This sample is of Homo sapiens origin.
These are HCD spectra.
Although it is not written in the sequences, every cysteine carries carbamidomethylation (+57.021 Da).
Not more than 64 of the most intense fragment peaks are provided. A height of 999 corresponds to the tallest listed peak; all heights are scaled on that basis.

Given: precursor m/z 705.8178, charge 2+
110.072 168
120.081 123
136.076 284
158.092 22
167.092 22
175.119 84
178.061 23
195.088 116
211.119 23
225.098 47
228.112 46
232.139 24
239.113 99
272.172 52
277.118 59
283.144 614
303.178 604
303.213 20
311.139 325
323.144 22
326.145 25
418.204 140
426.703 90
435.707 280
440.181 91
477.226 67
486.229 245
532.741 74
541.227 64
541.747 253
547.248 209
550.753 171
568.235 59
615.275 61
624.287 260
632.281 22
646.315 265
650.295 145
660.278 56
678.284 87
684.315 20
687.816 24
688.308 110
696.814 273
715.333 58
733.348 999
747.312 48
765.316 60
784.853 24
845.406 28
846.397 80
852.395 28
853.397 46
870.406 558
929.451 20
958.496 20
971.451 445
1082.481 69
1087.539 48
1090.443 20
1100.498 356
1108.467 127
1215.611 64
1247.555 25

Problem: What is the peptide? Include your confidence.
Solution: YFETHSVEDAGR (confidence 99%)

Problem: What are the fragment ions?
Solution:
mz,ion
175.12,y_1
232.14,y_2
303.18,y_3
418.20,y_4
547.25,y_5
646.32,y_6
733.35,y_7
870.41,y_8
435.71,y_8²⁺
971.45,y_9
486.23,y_9²⁺
1100.50,y_10
550.75,y_10²⁺
1247.56,y_11
624.29,y_11²⁺
311.14,b_2
440.18,b_3
541.23,b_4
678.28,b_5
765.32,b_6
1108.47,b_9
158.09,y_1-NH3
715.33,y_7-H2O
852.40,y_8-H2O
426.70,y_8-H2O²⁺
477.23,y_9-H2O²⁺
1082.48,y_10-H2O
541.75,y_10-H2O²⁺
615.28,y_11-H2O²⁺
660.28,b_5-H2O
747.31,b_6-H2O
1090.44,b_9-H2O
283.14,a_2
650.30,a_5
696.81,p-H2O²⁺
211.12,int(TH-CO)
225.10,int(HS)
239.11,int(TH)
277.12,int(FE)
326.15,int(THS)
110.07,H immonium
120.08,F immonium
136.08,Y immonium

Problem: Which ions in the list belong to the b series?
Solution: b2, b3, b4, b5, b6 and b9.

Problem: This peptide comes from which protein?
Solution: Tetratricopeptide repeat protein 5 (TTC5, Q8N0Z6), residues 30 to 41.

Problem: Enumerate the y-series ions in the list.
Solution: y1, y2, y3, y4, y5, y6, y7, y8, y9, y10 and y11.